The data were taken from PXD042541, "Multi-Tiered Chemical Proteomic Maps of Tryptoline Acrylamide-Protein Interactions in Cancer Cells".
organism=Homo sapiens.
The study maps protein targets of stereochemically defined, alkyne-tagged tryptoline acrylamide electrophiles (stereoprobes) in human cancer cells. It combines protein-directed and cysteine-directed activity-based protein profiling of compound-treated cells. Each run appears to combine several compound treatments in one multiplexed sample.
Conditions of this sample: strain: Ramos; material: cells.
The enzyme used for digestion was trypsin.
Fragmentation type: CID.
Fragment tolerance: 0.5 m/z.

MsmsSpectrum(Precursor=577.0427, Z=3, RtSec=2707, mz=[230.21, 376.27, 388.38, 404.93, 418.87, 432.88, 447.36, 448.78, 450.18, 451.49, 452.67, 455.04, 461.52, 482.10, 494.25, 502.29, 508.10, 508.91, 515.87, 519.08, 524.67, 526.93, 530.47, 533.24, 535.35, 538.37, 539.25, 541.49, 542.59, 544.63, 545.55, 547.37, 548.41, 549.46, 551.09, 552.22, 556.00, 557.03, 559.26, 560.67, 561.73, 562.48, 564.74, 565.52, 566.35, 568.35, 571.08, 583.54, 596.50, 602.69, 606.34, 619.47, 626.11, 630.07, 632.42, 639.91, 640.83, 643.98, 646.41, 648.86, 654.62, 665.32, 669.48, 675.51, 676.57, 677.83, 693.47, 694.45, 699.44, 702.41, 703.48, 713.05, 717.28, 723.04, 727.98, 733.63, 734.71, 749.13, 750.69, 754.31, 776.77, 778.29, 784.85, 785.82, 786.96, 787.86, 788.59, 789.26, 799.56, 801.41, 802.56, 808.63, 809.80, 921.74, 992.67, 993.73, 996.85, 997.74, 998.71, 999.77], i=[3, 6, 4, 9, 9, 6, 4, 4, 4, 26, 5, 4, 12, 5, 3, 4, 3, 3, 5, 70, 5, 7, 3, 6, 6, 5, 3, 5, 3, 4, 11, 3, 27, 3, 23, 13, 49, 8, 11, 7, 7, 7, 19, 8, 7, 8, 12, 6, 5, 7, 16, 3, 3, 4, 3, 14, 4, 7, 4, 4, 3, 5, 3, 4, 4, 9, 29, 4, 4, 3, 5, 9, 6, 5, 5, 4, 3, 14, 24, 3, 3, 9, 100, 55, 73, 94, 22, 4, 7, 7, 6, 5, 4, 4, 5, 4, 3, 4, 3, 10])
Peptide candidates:
1) (tmtpro)-AK(tmtpro)LDELK(tmtpro), probable
Modified residues: a TMTpro tag on the N-terminus, a TMTpro tag on K2 and a TMTpro tag on K7; Elemental formula: C60[13C]21H140N12[15N]6O21; Monoisotopic mass: 1728.0967 Da; Explained intensity: 18%; Cleavages seen: 4 of 6; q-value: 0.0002; Measured neutral mass: 1728.106 Da; Stretches of unproven order: K2-D4
Annotation: [(404.93, "y4++ or b2++"), (451.49, "y1"), (452.67, "y1 M+1"), (461.52, "y5++ or b3++"), (519.08, "b4++"), (564.74, "y2"), (639.91, "b6++"), (677.83, "y6++"), (693.47, "y3"), (694.45, "y3 M+1")]